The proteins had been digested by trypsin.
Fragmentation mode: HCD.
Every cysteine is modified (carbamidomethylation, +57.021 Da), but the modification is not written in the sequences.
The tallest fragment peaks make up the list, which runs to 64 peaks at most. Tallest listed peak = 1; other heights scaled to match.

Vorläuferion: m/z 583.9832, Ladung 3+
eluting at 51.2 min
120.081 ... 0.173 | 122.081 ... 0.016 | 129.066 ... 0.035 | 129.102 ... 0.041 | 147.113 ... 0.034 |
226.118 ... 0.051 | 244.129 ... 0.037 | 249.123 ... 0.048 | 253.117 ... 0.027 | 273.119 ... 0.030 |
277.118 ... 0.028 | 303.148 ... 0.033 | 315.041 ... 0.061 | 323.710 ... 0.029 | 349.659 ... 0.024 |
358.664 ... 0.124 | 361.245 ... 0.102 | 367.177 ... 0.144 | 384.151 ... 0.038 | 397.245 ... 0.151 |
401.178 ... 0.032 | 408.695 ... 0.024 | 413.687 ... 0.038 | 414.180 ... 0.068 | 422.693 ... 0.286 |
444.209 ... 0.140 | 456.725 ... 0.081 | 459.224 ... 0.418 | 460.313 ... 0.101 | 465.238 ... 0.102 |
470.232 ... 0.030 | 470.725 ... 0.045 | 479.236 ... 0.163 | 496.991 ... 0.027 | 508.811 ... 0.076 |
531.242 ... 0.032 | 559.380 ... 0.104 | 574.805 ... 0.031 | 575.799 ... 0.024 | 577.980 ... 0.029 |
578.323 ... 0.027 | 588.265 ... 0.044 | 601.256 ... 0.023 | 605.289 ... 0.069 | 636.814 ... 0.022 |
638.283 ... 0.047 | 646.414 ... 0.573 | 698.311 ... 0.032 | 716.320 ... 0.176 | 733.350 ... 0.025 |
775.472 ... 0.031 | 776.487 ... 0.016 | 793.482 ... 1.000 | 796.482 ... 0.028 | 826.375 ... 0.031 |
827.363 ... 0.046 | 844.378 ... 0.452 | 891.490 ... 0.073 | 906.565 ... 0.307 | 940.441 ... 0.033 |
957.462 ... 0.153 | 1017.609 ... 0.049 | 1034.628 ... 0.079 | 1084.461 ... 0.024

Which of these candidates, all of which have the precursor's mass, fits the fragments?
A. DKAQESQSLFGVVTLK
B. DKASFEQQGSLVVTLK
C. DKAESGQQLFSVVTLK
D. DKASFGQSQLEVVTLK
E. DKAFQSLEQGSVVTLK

The answer is DKAESGQQLFSVVTLK, option C. b and y ions matched: 5 for A, 5 for B, 20 for C, 6 for D and 7 for E.

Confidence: almost certain, 99%
Identified fragments: 120.081 is imm. F; 129.102 is y(1)-H2O+; 147.113 is y(1)+; 226.118 is b(2)-H2O+; 244.129 is b(2)+; 273.119 is int SGQ; 323.710 is y(6)++; 349.659 is b(7)-H2O++; 358.664 is b(7)++; 361.245 is y(3)+; 397.245 is y(7)++; 401.178 is int SGQQ; 413.687 is b(8)-H2O++; 414.180 is b(8)-NH3++; 422.693 is b(8)++; 444.209 is b(4)+; 460.313 is y(4)+; 470.232 is b(9)-H2O++; 470.725 is b(9)-NH3++; 479.236 is b(9)++; 508.811 is y(9)-H2O++; 531.242 is b(5)+; 559.380 is y(5)+; 577.980 is p-H2O+++; 588.265 is b(6)+; 636.814 is b(12)-H2O++; 646.414 is y(6)+; 698.311 is b(7)-H2O+; 716.320 is b(7)+; 775.472 is y(7)-H2O+; 793.482 is y(7)+; 826.375 is b(8)-H2O+; 844.378 is b(8)+; 906.565 is y(8)+; 940.441 is b(9)-NH3+; 957.462 is b(9)+; 1034.628 is y(9)+